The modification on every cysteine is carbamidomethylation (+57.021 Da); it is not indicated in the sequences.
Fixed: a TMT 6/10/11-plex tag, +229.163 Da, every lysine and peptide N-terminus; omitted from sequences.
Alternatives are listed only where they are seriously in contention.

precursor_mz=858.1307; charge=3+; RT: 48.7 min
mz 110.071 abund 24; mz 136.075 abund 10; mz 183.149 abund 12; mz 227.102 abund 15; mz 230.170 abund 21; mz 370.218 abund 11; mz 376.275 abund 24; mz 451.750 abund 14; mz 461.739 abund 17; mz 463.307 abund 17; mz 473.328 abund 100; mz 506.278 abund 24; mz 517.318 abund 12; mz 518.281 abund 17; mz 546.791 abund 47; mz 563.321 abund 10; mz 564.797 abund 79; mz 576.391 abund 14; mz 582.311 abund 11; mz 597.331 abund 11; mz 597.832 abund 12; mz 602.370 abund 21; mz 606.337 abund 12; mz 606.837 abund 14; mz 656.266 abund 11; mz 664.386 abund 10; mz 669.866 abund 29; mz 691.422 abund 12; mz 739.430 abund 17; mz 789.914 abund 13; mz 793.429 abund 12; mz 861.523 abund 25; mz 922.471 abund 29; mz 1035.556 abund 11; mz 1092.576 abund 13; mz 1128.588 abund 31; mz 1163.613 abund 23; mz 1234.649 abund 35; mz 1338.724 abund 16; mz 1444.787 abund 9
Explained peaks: 110.07 immonium H, 136.08 immonium Y, 227.10 int PE, 230.17 intact tag, 370.22 y4++, 376.28 y1, 451.75 y5++, 473.33 y2, 517.32 b3, 564.80 y7++, 602.37 y3, 656.27 int PEYHE, 664.39 b4, 669.87 y9++, 739.43 y4, 793.43 b5, 922.47 b6, 1035.56 b7, 1092.58 b8, 1128.59 y7, 1163.61 b9, 1234.65 b10, 1338.72 y9, 1444.79 b12
Proposed peptide: SSIFEELGAAPLPEYHEPK
Estimated confidence: firm, 99%
Modifications: only the fixed ones; Elemental formula: C113[13C]8H184N24[15N]2O35; Theoretical neutral mass: 2571.3626 Da; Intensity explained: 68%; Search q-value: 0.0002; Precursor neutral mass: 2571.370 Da; Residues the ladder does not order: S1-I3, P11-L12, P13-E14

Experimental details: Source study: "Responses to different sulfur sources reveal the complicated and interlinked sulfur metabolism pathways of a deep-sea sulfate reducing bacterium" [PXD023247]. In terms of species, the sample is from Oceanidesulfovibrio marinus. The enzyme used for digestion was trypsin. Acquired on Q Exactive Plus with HCD.